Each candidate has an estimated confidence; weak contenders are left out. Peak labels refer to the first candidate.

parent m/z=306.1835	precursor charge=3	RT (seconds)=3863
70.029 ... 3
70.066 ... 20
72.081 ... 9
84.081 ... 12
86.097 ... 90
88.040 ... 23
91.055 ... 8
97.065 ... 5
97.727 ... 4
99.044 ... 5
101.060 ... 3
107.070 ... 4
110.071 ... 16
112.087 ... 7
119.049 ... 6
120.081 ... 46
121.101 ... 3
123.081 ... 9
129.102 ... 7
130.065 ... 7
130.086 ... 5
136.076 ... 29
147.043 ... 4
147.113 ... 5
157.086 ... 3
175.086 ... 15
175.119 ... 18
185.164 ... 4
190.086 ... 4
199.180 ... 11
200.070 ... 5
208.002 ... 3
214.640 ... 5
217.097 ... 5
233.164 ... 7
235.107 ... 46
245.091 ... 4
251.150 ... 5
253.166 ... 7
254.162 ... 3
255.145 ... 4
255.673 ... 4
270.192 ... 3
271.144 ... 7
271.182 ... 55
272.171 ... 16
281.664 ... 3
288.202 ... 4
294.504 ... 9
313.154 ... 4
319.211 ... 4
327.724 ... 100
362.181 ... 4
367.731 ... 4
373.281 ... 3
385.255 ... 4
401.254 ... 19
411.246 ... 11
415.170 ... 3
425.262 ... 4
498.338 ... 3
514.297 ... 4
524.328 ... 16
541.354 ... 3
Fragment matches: 175.119 is y1 +R, 272.171 is y2 +P, 214.640 is y3++ +R, 541.354 is y4 +L, 271.182 is y4++, 327.724 is y5++ +L, 401.254 is y6++ +F, 254.162 is y2-H2O, 255.145 is y2-NH3, 411.246 is y3-NH3, 524.328 is y4-NH3, 319.211 is y5-NH3++, 245.091 is b2-H2O, 88.040 is a1, 235.107 is a2, 270.192 is int. LR, 70.066 is P immonium, 86.097 is L/I immonium, 112.087 is R-NH3 immonium, 120.081 is F immonium
Proposed peptide: DFLLRPR, firm, 99%
Modified residues: none
Chemical formula: C42H69N13O10
Explained intensity: 64%
Bonds covered: 6 of 6
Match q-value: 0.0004
Taxon: Mus musculus
Stretches of unproven order: none

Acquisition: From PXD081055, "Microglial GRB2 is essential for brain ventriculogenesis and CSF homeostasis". Derived from Mus musculus. Conditions of this sample: material: whole brain; genotype: wild type (Grb2 fl/fl control). Proteins were cut into peptides with trypsin. Setup: Q Exactive Plus, HCD.